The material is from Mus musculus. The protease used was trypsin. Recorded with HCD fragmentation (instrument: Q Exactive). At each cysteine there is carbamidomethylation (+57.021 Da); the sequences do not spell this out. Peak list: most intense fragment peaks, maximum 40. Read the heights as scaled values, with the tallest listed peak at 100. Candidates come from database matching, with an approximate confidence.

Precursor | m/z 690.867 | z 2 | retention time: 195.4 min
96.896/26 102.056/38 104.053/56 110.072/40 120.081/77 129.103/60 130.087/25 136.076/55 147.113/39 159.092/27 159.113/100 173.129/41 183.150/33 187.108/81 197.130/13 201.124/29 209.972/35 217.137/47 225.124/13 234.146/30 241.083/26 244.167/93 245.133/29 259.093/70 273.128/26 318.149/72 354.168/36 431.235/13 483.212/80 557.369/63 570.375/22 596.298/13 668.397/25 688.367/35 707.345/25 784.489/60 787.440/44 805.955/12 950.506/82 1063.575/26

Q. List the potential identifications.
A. SVMLYVAEMIPK [very high]

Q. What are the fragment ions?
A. y1+ at 147.113, y2+ at 244.167, y6+ at 688.367, y7+ at 787.440, y8+ at 950.506, b2+ at 187.108, b3+ at 318.149, b4+ at 431.235, y1-H2O+ at 129.103, y1-NH3+ at 130.087, a2+ at 159.113, int. ML-CO at 217.137, int. ML at 245.133, Imm-E at 102.056, Imm-M at 104.053, Imm-Y at 136.076